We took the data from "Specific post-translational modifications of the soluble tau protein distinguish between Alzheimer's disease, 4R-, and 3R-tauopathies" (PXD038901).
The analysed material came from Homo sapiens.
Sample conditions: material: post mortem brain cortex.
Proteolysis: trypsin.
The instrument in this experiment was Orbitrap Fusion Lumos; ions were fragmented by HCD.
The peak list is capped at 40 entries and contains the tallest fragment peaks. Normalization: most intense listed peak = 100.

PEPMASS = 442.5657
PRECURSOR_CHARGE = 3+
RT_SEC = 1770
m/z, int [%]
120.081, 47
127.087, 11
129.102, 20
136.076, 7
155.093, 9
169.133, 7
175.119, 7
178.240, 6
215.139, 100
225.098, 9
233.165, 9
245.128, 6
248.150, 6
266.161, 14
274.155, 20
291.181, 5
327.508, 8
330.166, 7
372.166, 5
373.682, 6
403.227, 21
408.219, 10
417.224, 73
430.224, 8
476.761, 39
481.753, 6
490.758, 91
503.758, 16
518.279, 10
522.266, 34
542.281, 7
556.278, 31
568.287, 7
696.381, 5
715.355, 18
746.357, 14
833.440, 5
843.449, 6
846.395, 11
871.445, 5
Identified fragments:
  215.139 y2 +PV
  266.161 b2 +HK
  696.381 b6
  833.440 b7 +H
  417.224 b7++
  490.758 b8++ +F
  556.278 b9++ +M
  248.150 b2-H2O
  408.219 b7-H2O++
  481.753 b8-H2O++
  225.098 SH internal
  245.128 PF internal
  372.166 SHF internal
  568.287 PFVSH internal
  715.355 PFVSHF internal
  120.081 immonium F
Potential peptides: {"HKPFVSHFMPV": "very high, 99%"}
Theoretical neutral mass: 1324.6750 Da
Bonds covered: 5 of 10
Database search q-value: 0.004
Protein: Elongation factor Tu, mitochondrial (TUFM, P49411)
Protein positions: 370-380
Species: Homo sapiens
Cleavage: one end was not made by the enzyme